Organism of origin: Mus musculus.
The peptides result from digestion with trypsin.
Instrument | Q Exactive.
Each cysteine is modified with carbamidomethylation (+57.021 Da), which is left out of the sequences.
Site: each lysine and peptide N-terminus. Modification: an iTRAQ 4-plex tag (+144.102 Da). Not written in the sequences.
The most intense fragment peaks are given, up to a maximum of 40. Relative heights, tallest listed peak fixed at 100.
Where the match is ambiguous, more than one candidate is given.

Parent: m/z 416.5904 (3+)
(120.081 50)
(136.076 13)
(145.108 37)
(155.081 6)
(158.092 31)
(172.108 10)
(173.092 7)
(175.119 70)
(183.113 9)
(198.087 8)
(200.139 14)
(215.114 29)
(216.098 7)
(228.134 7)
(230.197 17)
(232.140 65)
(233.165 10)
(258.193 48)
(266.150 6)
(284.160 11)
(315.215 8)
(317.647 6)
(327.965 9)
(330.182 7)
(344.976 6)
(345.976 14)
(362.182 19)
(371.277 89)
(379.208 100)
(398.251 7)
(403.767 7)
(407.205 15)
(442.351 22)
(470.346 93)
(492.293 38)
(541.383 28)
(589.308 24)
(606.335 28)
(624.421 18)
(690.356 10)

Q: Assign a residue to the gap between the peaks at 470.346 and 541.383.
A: The residue matching the gap of 71.037 is alanine (A), residue mass 71.037.

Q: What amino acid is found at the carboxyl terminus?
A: R (arginine).

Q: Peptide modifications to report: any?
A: No, there is none to report.

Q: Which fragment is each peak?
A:
y1	175.12
y2	232.14
y3	379.21
y4	492.29
y5	606.34
b1	258.19
b2	371.28
b3	470.35
b4	541.38
y1-NH3	158.09
y2-NH3	215.11
y3-NH3	362.18
y5-NH3	589.31
y6-NH3	690.36
b5-H2O	624.42
a1	230.20
a3	442.35
int(AT-H2O)	155.08
int(AT)	173.09
int(TN-H2O)	198.09
int(NL-CO)	200.14
int(TN)	216.10
int(NL)	228.13
F immonium	120.08
cleaved tag	145.11

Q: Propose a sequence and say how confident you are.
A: ILVATNLFGR [99%]

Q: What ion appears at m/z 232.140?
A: Assignment for m/z 232.140: y2, i.e. the last 2 residues (GR), charge 1+.